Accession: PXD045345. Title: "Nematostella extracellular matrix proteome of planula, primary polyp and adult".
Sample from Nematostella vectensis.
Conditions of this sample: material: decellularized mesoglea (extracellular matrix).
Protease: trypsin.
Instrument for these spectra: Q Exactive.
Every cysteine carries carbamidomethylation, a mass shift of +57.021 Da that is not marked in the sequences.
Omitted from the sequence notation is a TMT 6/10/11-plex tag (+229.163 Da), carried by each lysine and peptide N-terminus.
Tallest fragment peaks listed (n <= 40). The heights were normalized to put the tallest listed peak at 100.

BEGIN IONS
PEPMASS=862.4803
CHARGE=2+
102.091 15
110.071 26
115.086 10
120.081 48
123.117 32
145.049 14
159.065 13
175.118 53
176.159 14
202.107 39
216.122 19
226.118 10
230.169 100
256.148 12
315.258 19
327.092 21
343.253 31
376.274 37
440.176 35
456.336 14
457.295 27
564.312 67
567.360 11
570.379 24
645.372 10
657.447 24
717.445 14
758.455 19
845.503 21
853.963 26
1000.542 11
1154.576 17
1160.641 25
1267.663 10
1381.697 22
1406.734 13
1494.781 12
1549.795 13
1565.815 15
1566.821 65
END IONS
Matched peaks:
immonium F	120.081
y(1)	175.118
cleaved tag	230.169
a(1)	315.258
b(1)	343.253
b(2)	457.295
y(4)	564.312
b(3)	570.379
b(4)	717.445
b(5)	845.503
prec-NH3(2+)	853.963
y(9)	1154.576
b(8)	1160.641
y(10)	1267.663
y(11)	1381.697
Putative peptide: LNLFQTVDLFER - 0.99
Modifications: only the fixed ones
Chemical formula: C77[13C]4H127N18[15N]O22
Share of listed intensity explained: 50%
Bond coverage: 7 of 11
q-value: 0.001
Protein's organism: Nematostella vectensis
Neutral mass: 1722.946 Da
Order not fixed by the main ion series: T6-D8, L9-E11